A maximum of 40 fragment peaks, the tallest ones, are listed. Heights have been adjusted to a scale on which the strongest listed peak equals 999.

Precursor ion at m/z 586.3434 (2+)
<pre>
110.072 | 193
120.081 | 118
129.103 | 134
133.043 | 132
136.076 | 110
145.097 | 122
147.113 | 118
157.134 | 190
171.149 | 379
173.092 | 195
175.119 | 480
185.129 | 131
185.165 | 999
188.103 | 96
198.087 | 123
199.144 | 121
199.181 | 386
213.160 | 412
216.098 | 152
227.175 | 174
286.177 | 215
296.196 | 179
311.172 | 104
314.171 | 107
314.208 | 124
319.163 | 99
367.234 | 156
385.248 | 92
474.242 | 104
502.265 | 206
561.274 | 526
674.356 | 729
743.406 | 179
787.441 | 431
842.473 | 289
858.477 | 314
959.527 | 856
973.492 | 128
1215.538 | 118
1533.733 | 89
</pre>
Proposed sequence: VITALLSNGQR
Match confidence: confident
Mods: none
Molecular formula: C50H90N16O16
Monoisotopic mass: 1170.6721 Da
Precursor error: +0.2 ppm
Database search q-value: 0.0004
Protein: Uncharacterized protein LOC126912247 (LOC126912247, A0A9R0E6N8)
Location: 34-44
Measured neutral mass: 1170.672 Da
Assignments:
- 175.119: y1
- 474.242: y4
- 561.274: y5
- 674.356: y6
- 787.441: y7
- 858.477: y8
- 959.527: y9
- 213.160: b2
- 314.208: b3
- 385.248: b4
- 296.196: b3-H2O
- 367.234: b4-H2O
- 185.165: a2
- 145.097: internal-TA-CO
- 157.134: internal-AL-CO
- 173.092: internal-TA
- 185.129: internal-AL
- 199.181: internal-LL-CO
- 227.175: internal-LL
- 286.177: internal-ITA

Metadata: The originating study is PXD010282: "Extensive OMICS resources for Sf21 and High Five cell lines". Organisms in this study: Spodoptera frugiperda and Trichoplusia ni. Recorded for this sample: strain: Sf21; material: cells; extract: tryptic peptides, high pH reversed-phase prefractionated; method: MaxQuant Andromeda peak list, HCD FTMS. Cleavage enzyme: trypsin. Fragments with a clear isotope pattern were recalculated as singly charged ions.